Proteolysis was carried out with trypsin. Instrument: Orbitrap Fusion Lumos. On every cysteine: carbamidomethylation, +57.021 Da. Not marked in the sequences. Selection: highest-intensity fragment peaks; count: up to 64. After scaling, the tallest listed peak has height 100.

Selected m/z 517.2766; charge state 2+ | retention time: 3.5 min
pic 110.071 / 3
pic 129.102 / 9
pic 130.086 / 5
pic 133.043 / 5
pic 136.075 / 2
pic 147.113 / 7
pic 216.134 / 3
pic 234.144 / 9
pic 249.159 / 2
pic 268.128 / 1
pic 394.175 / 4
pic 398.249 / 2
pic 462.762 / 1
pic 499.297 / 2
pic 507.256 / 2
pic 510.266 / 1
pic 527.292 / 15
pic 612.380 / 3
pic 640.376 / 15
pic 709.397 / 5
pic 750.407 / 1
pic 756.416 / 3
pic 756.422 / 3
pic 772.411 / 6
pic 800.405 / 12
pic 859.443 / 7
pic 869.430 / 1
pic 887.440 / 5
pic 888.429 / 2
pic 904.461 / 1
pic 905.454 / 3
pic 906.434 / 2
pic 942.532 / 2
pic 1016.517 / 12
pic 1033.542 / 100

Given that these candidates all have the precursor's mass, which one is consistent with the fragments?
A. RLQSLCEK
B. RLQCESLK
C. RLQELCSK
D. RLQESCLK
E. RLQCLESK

C; RLQELCSK.

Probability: 99%
What each peak is: 147.113 y1, 234.144 y2, 394.175 y3, 507.256 y4, 398.249 b3, 527.292 b4, 640.376 b5, 800.405 b6, 887.440 b7, 129.102 y1-H2O, 130.086 y1-NH3, 216.134 y2-H2O, 510.266 b4-NH3, 869.430 b7-H2O, 499.297 a4, 612.380 a5, 772.411 a6, 859.443 a7, 1033.542 p, 133.043 imm C(cam)